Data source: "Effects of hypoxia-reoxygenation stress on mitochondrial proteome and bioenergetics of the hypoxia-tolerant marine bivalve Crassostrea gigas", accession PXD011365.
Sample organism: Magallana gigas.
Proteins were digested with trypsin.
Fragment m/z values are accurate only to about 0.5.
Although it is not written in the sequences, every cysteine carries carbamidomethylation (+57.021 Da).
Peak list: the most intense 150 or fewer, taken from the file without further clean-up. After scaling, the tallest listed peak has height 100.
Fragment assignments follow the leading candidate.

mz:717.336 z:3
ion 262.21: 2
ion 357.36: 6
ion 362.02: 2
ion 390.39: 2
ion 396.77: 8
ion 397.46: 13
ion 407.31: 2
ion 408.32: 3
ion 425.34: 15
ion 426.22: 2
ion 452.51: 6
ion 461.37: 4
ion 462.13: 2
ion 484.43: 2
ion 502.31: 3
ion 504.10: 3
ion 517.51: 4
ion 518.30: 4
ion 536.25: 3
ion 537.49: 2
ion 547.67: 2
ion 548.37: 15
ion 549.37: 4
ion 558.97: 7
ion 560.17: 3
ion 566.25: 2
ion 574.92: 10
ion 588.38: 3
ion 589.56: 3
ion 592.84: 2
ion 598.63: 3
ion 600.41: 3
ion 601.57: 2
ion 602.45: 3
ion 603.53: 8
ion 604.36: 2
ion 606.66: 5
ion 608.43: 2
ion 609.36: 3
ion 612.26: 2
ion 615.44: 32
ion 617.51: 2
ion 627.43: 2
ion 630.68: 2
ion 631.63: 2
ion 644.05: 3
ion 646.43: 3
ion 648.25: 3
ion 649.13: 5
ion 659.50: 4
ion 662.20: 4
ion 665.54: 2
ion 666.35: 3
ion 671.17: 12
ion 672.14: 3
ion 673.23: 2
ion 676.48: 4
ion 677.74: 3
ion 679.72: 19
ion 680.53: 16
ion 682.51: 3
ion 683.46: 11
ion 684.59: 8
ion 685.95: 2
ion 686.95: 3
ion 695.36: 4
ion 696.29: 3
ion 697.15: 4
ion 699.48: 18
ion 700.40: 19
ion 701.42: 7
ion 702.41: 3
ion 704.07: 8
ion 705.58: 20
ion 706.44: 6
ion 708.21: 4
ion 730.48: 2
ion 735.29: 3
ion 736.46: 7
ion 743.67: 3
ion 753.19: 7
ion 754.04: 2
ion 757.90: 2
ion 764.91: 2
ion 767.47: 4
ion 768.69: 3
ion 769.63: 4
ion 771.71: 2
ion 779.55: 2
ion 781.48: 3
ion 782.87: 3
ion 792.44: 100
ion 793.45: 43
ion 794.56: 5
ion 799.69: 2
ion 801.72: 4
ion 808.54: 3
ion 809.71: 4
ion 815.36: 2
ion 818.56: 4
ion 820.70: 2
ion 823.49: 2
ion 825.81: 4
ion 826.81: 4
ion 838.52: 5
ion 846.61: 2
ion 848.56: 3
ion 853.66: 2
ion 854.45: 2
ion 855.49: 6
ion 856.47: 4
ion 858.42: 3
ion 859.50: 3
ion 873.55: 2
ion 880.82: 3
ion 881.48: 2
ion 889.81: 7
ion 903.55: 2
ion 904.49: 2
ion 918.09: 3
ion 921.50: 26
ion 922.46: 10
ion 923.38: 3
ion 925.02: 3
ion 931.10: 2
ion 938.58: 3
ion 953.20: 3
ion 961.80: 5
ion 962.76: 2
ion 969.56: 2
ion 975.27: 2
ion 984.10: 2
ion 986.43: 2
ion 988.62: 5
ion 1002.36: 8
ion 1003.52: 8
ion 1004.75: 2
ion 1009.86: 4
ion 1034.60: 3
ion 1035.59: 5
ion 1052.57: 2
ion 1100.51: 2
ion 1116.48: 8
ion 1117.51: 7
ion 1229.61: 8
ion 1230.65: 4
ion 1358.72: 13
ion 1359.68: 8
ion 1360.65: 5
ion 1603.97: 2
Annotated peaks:
548.37 → y4
695.36 → y5
792.44 → y6
921.50 → y7
1034.60 → y8
574.92 → y9^2
536.25 → b5
683.46 → b6
855.49 → b8
1116.48 → b10
1229.61 → b11
615.44 → b11^2
1358.72 → b12
679.72 → b12^2
671.17 → b12-18^2
549.37 → y4 iso1
793.45 → y6 iso1
922.46 → y7 iso1
1117.51 → b10 iso1
1230.65 → b11 iso1
1359.68 → b12 iso1
ID: NNGSYFTAFNIEPFPFER (prob. 99%)
Mods: none | Elemental formula: C101H136N24O29 | Calculated mass: 2148.9905 Da | Bonds covered: 9 of 17 | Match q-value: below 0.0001 | Protein's organism: Magallana gigas | Measured neutral mass: 2148.986 Da | Residues whose order the peaks leave open: N1-Y5, T7-A8, P15-R18